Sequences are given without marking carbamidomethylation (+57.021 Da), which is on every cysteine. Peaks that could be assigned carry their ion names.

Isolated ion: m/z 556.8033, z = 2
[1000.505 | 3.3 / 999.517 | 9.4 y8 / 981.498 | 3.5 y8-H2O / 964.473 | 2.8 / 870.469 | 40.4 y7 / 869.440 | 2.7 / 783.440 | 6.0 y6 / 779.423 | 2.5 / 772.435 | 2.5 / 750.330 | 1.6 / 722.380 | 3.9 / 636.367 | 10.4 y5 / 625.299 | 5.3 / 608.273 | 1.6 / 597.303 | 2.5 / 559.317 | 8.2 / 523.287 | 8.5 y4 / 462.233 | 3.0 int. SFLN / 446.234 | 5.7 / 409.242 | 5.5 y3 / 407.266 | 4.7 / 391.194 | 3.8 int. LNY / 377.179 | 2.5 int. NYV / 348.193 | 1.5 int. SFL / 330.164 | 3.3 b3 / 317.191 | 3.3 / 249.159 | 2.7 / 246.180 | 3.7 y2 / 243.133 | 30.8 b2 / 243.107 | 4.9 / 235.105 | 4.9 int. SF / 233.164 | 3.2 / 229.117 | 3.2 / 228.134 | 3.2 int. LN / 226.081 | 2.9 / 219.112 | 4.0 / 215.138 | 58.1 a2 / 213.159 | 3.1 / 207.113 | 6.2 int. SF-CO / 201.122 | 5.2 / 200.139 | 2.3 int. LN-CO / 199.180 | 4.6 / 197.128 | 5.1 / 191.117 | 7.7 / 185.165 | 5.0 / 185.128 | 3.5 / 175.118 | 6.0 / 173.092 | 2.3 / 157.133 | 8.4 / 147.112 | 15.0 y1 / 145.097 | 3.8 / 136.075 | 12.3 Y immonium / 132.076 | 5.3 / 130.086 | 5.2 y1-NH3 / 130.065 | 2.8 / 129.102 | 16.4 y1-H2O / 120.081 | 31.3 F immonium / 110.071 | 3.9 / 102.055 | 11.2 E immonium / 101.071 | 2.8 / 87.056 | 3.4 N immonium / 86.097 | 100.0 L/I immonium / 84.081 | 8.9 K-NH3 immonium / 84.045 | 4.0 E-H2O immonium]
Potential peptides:
1) LESFLNYVK (confidence 99%)
Formula: C53H81N11O15 | Calculated mass: 1111.5914 Da | Bonds covered: 8 of 8 | Precursor neutral mass: 1111.592 Da

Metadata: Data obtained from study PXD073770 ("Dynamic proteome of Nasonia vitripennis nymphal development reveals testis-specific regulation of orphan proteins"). The specimen is from Nasonia vitripennis. Digestion was done with trypsin. What were the spectra measured on? Q Exactive HF.